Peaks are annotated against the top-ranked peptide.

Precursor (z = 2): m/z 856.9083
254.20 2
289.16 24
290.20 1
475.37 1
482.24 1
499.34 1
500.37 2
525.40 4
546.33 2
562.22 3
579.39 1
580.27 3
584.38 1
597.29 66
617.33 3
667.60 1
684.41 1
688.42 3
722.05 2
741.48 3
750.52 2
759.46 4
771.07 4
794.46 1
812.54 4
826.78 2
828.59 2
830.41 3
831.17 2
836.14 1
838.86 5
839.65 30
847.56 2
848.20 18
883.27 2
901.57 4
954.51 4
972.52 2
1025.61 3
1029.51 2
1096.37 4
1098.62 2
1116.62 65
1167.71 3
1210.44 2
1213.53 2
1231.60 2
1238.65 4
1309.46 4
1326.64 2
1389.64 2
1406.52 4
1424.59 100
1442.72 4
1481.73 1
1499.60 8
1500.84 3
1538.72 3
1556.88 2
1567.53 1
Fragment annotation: 1424.59 b18 | 597.29 b7 | 1116.62 y14 | 289.16 y3 | 848.20 prec-H2O²⁺ | 1499.60 y19 | 1238.65 b16 | 759.46 y9 | 901.57 y11 | 1442.72 y18 | 688.42 y8 | 1538.72 b20 | 830.41 y10 | 580.27 b7-NH3 | 1025.61 b13 | 617.33 y7 | 1167.71 b15 | 1029.51 y13 | 1098.62 y14-H2O | 750.52 y19²⁺ | 1231.60 y15 | 546.33 y6 | 254.20 b3-NH3
Top candidate: GRGPGGDSGAAAAAAAADGGR
How sure: almost certain, 99%
Calculated mass: 1711.7986 Da
Backbone bonds with an ion: 14 of 20
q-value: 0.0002
Protein: Major ampullate spidroin 3B variant 1 (MaSp3B1, A0A8X6WL15)
Measured neutral mass: 1711.802 Da
Residues whose order the peaks leave open: G1-R2, P4-G6, G9-A10, A17-D18

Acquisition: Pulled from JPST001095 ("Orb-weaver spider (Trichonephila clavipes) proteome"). Source species: Trichonephila clavipes. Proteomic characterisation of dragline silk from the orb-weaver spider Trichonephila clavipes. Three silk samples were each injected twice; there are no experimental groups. Sample conditions: material: dragline silk. Proteins were digested with trypsin. MS/MS acquired on LTQ Orbitrap. Fragment masses are of low resolution, good to about 0.5 m/z.